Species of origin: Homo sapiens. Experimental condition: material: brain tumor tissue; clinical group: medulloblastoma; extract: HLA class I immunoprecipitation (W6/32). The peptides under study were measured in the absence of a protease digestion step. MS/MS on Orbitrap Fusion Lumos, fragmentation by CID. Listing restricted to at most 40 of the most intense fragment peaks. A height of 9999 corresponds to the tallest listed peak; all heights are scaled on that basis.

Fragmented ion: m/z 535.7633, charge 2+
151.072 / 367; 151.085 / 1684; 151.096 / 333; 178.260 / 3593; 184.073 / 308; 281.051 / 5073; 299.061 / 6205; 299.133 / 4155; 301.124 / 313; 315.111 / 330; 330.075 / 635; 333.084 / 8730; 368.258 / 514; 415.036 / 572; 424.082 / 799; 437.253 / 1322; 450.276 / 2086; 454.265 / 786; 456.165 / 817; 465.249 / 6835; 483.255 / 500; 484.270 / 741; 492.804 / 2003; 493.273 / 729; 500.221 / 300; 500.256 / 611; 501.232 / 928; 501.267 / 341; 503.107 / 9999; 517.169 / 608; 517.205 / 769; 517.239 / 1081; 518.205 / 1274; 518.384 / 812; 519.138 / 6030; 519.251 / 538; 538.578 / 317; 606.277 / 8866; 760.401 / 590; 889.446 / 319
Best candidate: FAFVPPTEY
Probability correct: 0.90
Calculated mass: 1069.5120 Da
Share of listed intensity explained: 22%
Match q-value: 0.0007
Source protein: Sodium/calcium exchanger 1 (SLC8A1, P32418)
Position in protein: 789-797
Order taken from the database: F1-V4, P5-T7
Marked peaks: 437.253 -> a4, 465.249 -> b4, 606.277 -> y5, 760.401 -> b7, 889.446 -> b8